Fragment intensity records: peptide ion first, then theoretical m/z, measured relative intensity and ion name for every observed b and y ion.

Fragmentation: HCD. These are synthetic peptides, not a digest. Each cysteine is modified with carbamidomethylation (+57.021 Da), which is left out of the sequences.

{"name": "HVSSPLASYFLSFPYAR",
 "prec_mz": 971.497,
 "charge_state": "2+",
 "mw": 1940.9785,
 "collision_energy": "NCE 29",
 "msms": [[1705.858, 100, "y_15"], [237.135, 99, "b_2"], [1531.794, 55, "y_13"], [1250.620, 24, "y_10"], [411.199, 22, "b_4"], [1321.658, 18, "y_11"], [1618.826, 18, "y_14"], [506.272, 16, "y_4"], [324.167, 15, "b_3"], [175.119, 13, "y_1"], [1163.588, 13, "y_9"], [740.373, 11, "y_6"], [653.341, 9, "y_5"], [692.373, 9, "b_7"], [1000.525, 9, "y_8"], [1804.927, 9, "y_16"], [853.457, 7, "y_7"], [1089.536, 6, "b_10"], [1202.620, 6, "b_11"], [621.336, 3, "b_6"], [1434.742, 3, "y_12"], [1436.721, 3, "b_13"], [766.401, 2, "y_13++"]]}

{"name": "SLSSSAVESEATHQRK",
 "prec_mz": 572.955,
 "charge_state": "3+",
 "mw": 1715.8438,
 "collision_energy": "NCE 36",
 "msms": [[758.871, 100, "y_14++"], [1085.533, 98, "y_9"], [956.491, 86, "y_8"], [201.123, 78, "b_2"], [740.416, 53, "y_6"], [543.270, 43, "y_9++"], [592.805, 39, "y_10++"], [669.379, 38, "y_5"], [568.331, 37, "y_4"], [671.839, 35, "y_12++"], [869.459, 34, "y_7"], [1184.602, 33, "y_10"], [628.323, 30, "y_11++"], [431.272, 28, "y_3"], [715.355, 28, "y_13++"], [478.749, 24, "y_8++"], [147.113, 11, "y_1"], [303.214, 11, "y_2"], [288.155, 9, "b_3"], [1255.639, 9, "y_11"], [370.712, 7, "y_6++"], [1342.671, 3, "y_12"], [533.257, 2, "b_6"]]}

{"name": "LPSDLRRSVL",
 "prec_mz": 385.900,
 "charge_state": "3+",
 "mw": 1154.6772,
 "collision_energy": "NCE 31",
 "msms": [[521.804, 100, "y_9++"], [372.248, 67, "y_6++"], [473.277, 31, "y_8++"], [315.706, 18, "y_5++"], [512.799, 8, "b_9++"], [429.761, 5, "y_7++"], [132.102, 3, "y_1"], [413.203, 1, "b_4"]]}

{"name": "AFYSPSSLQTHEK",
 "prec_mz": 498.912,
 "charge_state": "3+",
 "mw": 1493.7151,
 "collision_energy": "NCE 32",
 "msms": [[513.764, 100, "y_9++"], [514.262, 53, "y_4"], [557.280, 26, "y_10++"], [929.469, 22, "y_8"], [1026.521, 20, "y_9"], [219.113, 18, "b_2"], [842.437, 16, "y_7"], [642.321, 10, "y_5"], [413.214, 8, "y_3"], [755.405, 7, "y_6"], [465.238, 6, "y_8++"], [276.155, 5, "y_2"], [638.812, 4, "y_11++"], [1113.553, 4, "y_10"], [147.113, 3, "y_1"], [382.176, 2, "b_3"], [421.722, 2, "y_7++"], [378.206, 1, "y_6++"], [469.208, 1, "b_4"]]}

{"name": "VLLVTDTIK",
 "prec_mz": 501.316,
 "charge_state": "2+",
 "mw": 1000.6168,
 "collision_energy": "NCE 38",
 "msms": [[213.160, 100, "b_2"], [147.113, 88, "y_1"], [577.319, 81, "y_5"], [789.472, 67, "y_7"], [476.271, 59, "y_4"], [361.245, 56, "y_3"], [676.388, 51, "y_6"], [260.197, 36, "y_2"], [902.556, 10, "y_8"], [326.244, 8, "b_3"]]}

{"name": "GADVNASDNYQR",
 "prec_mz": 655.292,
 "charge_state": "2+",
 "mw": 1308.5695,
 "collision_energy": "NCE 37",
 "msms": [[244.093, 100, "b_3"], [967.423, 63, "y_8"], [782.343, 56, "y_6"], [580.284, 52, "y_4"], [853.380, 41, "y_7"], [129.066, 37, "b_2"], [175.119, 23, "y_1"], [695.311, 17, "y_5"], [303.178, 10, "y_2"], [466.241, 9, "y_3"], [1066.491, 5, "y_9"], [343.161, 4, "b_4"], [528.241, 2, "b_6"], [1181.518, 2, "y_10"]]}

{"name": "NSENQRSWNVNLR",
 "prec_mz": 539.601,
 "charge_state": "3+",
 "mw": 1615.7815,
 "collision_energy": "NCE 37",
 "msms": [[643.839, 100, "y_10++"], [175.119, 82, "y_1"], [708.361, 82, "y_11++"], [751.877, 61, "y_12++"], [615.357, 55, "y_5"], [402.246, 48, "y_3"], [501.314, 41, "y_4"], [888.469, 36, "y_7"], [586.818, 26, "y_9++"], [202.082, 21, "b_2"], [522.789, 17, "y_8++"], [801.437, 16, "y_6"], [288.203, 11, "y_2"]]}

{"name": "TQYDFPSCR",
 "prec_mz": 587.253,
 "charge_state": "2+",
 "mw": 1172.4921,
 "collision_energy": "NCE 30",
 "msms": [[944.393, 100, "y_7"], [230.114, 65, "b_2"], [666.303, 62, "y_5"], [519.234, 50, "y_4"], [781.330, 33, "y_6"], [175.119, 10, "y_1"], [393.177, 4, "b_3"], [508.204, 4, "b_4"], [422.182, 2, "y_3"], [335.150, 1, "y_2"]]}

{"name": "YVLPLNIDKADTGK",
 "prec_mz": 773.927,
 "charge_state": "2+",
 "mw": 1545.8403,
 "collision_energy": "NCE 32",
 "msms": [[586.320, 100, "y_11++"], [263.139, 95, "b_2"], [1171.632, 80, "y_11"], [642.862, 36, "y_12++"], [961.495, 26, "y_9"], [305.182, 19, "y_3"], [734.368, 18, "y_7"], [619.341, 15, "y_6"], [1074.579, 13, "y_10"], [847.452, 11, "y_8"], [1284.716, 11, "y_12"], [481.251, 8, "y_9++"], [537.793, 8, "y_10++"], [376.223, 7, "b_3"], [491.246, 7, "y_5"], [204.134, 6, "y_2"], [147.113, 5, "y_1"], [420.209, 3, "y_4"], [473.276, 2, "b_4"], [1242.673, 2, "b_11"]]}

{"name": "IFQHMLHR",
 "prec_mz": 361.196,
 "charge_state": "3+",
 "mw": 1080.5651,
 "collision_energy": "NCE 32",
 "msms": [[556.302, 100, "y_4"], [693.361, 88, "y_5"], [175.119, 84, "y_1"], [347.184, 62, "y_5++"], [425.262, 56, "y_3"], [312.178, 35, "y_2"], [484.748, 7, "y_7++"], [821.420, 5, "y_6"], [657.318, 2, "b_5"], [261.160, 1, "b_2"]]}

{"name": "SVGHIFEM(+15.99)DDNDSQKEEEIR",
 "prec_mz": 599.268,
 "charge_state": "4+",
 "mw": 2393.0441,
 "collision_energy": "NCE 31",
 "msms": [[739.324, 100, "y_12++"], [624.297, 67, "y_10++"], [288.203, 66, "y_2"], [675.331, 64, "y_5"], [681.810, 60, "y_11++"], [736.655, 45, "y_18+++"], [770.383, 41, "b_7"], [509.762, 40, "y_8++"], [546.288, 39, "y_4"], [187.108, 37, "b_2"], [803.426, 37, "y_6"], [494.272, 30, "b_5"], [381.188, 28, "b_4"], [567.275, 28, "y_9++"], [812.841, 28, "y_13++"], [641.341, 27, "b_6"], [950.897, 26, "y_15++"], [175.119, 23, "y_1"], [417.246, 20, "y_3"], [1007.439, 18, "y_16++"], [877.363, 14, "y_14++"], [402.217, 12, "y_6++"], [1018.516, 11, "y_8"], [459.213, 10, "b_8++"], [385.695, 9, "b_7++"], [542.230, 8, "y_13+++"], [931.484, 8, "y_7"], [769.678, 6, "y_19+++"], [717.648, 5, "y_17+++"], [1133.543, 4, "y_9"], [1247.586, 4, "y_10"], [244.129, 3, "b_3"], [516.726, 3, "b_9++"], [917.419, 3, "b_8"], [634.267, 2, "y_15+++"], [924.889, 2, "b_16++"], [1362.613, 2, "y_11"], [1477.640, 1, "y_12"]]}

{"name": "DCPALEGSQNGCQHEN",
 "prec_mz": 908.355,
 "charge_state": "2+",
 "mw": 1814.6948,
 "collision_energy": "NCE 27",
 "msms": [[770.826, 100, "y_14++"], [1130.428, 34, "y_10"], [444.155, 31, "b_4"], [276.065, 22, "b_2"], [1259.471, 20, "y_11"], [557.239, 16, "b_5"], [686.281, 11, "b_6"], [858.316, 11, "y_7"], [133.061, 10, "y_1"], [744.273, 10, "y_6"], [1372.555, 9, "y_12"], [1073.406, 8, "y_9"], [743.303, 6, "b_7"], [373.118, 5, "b_3"], [399.162, 5, "y_3"], [986.374, 5, "y_8"], [687.252, 4, "y_5"]]}

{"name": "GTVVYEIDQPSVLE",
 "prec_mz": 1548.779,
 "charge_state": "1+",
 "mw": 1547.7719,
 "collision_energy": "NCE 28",
 "msms": [[544.298, 100, "y_5"], [649.319, 71, "b_6"], [762.403, 57, "b_7"], [1005.489, 55, "b_9"], [877.430, 35, "b_8"], [357.213, 31, "b_4"], [520.277, 27, "b_5"], [672.356, 23, "y_6"], [258.145, 12, "b_3"], [1288.642, 11, "b_12"], [900.467, 8, "y_8"], [1102.542, 7, "b_10"], [1401.726, 6, "b_13"], [261.145, 5, "y_2"], [787.383, 4, "y_7"], [1029.510, 4, "y_9"], [1189.573, 4, "b_11"], [1192.573, 4, "y_10"], [360.213, 2, "y_3"], [447.245, 1, "y_4"]]}

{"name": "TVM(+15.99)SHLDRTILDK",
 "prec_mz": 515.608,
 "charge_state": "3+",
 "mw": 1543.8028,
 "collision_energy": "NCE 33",
 "msms": [[672.851, 100, "y_11++"], [599.333, 56, "y_10++"], [147.113, 33, "y_1"], [201.123, 33, "b_2"], [262.140, 25, "y_2"], [555.817, 25, "y_9++"], [973.568, 13, "y_8"], [375.224, 12, "y_3"], [860.484, 11, "y_7"], [722.385, 10, "y_12++"], [699.856, 8, "b_12++"], [373.232, 7, "y_6++"], [430.745, 6, "y_7++"], [487.287, 6, "y_8++"], [745.457, 6, "y_6"], [348.159, 5, "b_3"], [529.258, 4, "b_9++"], [585.800, 2, "b_10++"], [1110.627, 2, "y_9"]]}